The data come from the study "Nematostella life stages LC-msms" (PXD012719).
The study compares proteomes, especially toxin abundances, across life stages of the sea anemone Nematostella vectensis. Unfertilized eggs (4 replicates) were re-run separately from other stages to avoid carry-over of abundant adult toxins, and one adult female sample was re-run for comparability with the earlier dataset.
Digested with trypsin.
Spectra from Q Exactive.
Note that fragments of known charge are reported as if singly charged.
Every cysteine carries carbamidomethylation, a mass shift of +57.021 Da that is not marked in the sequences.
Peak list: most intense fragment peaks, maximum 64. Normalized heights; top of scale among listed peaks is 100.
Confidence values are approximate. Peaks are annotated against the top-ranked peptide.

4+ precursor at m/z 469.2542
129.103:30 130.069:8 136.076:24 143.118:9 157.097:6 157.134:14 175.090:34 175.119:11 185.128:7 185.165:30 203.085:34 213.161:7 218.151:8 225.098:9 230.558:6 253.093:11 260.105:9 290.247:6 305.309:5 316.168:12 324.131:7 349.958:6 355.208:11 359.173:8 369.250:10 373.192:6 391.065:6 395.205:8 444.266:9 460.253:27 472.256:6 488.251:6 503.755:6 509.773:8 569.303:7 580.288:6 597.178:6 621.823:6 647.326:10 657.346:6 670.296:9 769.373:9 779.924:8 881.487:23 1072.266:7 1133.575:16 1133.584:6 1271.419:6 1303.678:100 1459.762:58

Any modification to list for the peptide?
None.

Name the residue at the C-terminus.
Lysine, K.

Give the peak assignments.
- y2, 218.151
- y3, 355.208
- y5, 569.303
- y8, 881.487
- y9^2, 509.773
- y10, 1133.575
- y12, 1303.678
- y14, 1459.762
- y15^2, 779.924
- b2, 203.085
- b3, 316.168
- b5, 472.256
- y1-18, 129.103
- b10-18^2, 488.251
- a2, 175.090
- a5, 444.266
- internal-VG, 157.097
- internal-AL-28, 157.134
- internal-AL, 185.128
- internal-LV-28, 185.165
- internal-LV, 213.161
- internal-DH-28, 225.098
- internal-DH, 253.093
- internal-DHA, 324.131
- internal-LVGV, 369.250

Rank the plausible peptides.
1. MALVGVGIDHAQLVDHAK (high, 99%)

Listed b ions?
b2, b3 and b5.

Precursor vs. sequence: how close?
The m/z should be 469.2543 in theory, so the error is -0.2 ppm.

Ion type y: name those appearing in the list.
y2, y3, y5, y8, y9, y10, y12, y14 and y15.